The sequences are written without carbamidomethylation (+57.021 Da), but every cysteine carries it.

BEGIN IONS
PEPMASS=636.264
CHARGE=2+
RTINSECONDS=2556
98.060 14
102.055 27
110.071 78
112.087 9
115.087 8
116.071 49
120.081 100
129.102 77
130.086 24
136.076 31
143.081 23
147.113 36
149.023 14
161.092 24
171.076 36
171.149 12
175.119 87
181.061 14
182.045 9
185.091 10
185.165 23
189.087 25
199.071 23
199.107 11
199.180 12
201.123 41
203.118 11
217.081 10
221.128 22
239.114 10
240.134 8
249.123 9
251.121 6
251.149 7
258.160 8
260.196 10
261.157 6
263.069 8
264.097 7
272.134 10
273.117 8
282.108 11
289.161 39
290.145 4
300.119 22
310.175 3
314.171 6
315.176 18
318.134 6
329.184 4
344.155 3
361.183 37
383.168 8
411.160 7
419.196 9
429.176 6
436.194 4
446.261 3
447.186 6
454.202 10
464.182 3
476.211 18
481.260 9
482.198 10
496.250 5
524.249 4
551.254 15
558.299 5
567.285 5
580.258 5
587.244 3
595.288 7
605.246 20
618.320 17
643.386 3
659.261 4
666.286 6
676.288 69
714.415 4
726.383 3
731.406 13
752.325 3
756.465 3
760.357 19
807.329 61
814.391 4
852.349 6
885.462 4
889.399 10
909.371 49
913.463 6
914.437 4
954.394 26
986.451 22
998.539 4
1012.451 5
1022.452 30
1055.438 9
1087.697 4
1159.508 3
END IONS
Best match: ESTFMAEDADR, 0.99
Modified residues: none
Formula: C51H78N14O22S
Explained intensity: 35%
Bonds covered: 9 of 10
Peak labels: 102.055 (a1), 112.087 (R-17 immonium), 120.081 (F immonium), 175.119 (y1), 189.087 (a2), 199.071 (b2-18), 217.081 (b2), 272.134 (y2-18), 273.117 (y2-17), 290.145 (y2), 300.119 (b3-18), 318.134 (b3), 344.155 (y3-17), 361.183 (y3), 447.186 (b4-18), 476.211 (y4), 587.244 (y5-18), 605.246 (y5), 659.261 (y6-17), 676.288 (y6), 807.329 (y7), 954.394 (y8), 1055.438 (y9)

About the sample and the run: Species: Schistosoma mansoni. Peptides were produced with trypsin as the protease.